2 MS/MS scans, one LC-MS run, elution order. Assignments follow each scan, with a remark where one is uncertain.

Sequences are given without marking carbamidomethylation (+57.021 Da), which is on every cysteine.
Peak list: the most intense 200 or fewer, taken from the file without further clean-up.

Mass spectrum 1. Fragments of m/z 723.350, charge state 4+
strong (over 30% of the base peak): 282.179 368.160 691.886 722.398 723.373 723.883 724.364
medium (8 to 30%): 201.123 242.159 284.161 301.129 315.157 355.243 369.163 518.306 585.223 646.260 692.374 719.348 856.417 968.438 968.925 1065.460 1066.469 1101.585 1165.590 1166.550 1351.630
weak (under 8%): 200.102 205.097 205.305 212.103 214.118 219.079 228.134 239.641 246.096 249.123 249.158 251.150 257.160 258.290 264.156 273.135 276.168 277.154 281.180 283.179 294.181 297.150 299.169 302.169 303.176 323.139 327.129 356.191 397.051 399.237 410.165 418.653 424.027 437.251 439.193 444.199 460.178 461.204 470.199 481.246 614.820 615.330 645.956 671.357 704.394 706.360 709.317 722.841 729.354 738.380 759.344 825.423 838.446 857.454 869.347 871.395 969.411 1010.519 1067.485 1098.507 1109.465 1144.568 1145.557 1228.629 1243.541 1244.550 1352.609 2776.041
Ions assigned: 284.161: b3-H2O; 302.169: b3; 444.199: y3; 645.956: y18+++; 671.357: b7; 709.317: y5; 838.446: b10-H2O; 869.347: y6; 968.438: y18++; 1065.460: y8; 1066.469: y21-NH3++; 1351.630: y11
Sequence: TSIVQAAAGGVPGGGSNN(deam)GKTPVCHQCHK [0.75]; else TSIVQAAAGGVPGGGSN(deam)NGKTPVCHQCHK [0.10]
Positional isomers that this scan does not fully resolve.

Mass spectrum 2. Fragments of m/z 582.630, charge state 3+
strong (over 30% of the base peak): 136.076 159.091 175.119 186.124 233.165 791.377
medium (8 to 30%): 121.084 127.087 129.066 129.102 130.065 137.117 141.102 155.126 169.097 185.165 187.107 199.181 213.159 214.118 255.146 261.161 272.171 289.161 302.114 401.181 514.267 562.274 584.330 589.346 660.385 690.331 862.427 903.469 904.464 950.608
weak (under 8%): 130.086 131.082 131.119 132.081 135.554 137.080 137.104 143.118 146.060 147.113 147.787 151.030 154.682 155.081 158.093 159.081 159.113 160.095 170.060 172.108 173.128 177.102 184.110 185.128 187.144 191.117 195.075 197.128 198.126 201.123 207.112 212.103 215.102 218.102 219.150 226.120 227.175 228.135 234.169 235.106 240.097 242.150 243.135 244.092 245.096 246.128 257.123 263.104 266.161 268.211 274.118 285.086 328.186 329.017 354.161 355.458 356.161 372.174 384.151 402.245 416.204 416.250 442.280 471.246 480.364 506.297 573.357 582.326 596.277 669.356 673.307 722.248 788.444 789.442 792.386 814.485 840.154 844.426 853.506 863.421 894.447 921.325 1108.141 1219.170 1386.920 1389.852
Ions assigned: 158.093: y1-NH3; 159.091: immonium W; 160.095: immonium W M+1; 175.119: y1; 274.118: a2; 289.161: y2; 302.114: b2; 328.186: DVL internal; 401.181: b3; 402.245: y3; 514.267: b4; 562.274: y4; 673.307: y5-NH3; 690.331: y5; 791.377: y6; 792.386: y6 M+1; 862.427: y7
Sequence: WDVLIQQATQCLNR isolated at M+1 [0.85]

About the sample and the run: Organism of origin: Homo sapiens. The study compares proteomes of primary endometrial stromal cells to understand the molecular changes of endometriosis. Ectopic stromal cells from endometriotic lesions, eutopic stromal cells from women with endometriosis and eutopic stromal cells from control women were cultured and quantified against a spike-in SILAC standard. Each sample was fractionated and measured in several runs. Protein digestion was performed with trypsin. Fragmented by HCD.